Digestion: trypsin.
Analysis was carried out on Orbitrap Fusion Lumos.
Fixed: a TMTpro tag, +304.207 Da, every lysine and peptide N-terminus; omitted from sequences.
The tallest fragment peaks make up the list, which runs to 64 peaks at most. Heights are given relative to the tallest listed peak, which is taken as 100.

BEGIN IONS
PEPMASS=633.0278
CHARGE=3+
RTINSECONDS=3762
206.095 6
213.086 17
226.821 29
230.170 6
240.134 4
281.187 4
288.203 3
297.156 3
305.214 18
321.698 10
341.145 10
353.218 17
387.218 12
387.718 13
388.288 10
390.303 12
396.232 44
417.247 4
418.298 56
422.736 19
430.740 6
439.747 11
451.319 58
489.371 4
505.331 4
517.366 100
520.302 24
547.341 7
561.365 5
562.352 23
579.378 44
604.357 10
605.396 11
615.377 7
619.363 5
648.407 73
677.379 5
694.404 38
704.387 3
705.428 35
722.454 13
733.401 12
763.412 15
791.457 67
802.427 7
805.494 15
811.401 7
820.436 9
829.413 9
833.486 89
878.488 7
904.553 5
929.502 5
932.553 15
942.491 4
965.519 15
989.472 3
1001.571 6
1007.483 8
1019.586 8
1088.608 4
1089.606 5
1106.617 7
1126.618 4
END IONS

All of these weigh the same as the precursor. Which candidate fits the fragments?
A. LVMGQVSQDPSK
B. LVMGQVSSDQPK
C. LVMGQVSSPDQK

Best fit: C
Tally of matched b and y ions: 11 for A, 14 for B and 16 for C.

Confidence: high, 99%
Marked peaks: {"int PD": 213.09, "whole tag": 305.21, "int PDQ": 341.15, "y4-NH3^2": 387.72, "a1": 390.30, "y4^2": 396.23, "b1": 418.30, "y5-H2O^2": 430.74, "y5^2": 439.75, "y1": 451.32, "a2": 489.37, "b2": 517.37, "y2-H2O": 561.37, "y2-NH3": 562.35, "y2": 579.38, "b3": 648.41, "y3-NH3": 677.38, "y3": 694.40, "b4": 705.43, "y4": 791.46, "a5": 805.49, "b5": 833.49, "y5": 878.49, "a6": 904.55, "b6": 932.55, "y6": 965.52, "b7-H2O": 1001.57, "b7": 1019.59, "b8-H2O": 1088.61, "b8-H2O M+1": 1089.61, "b8": 1106.62}
Probably co-isolated: LEGESAEDGSVMTLR (3+, m/z 633.32): y2 288.20, b2 547.34, b3 604.36, y5 619.36, b4 733.40, y7 763.41, b5 820.44, y9 1007.48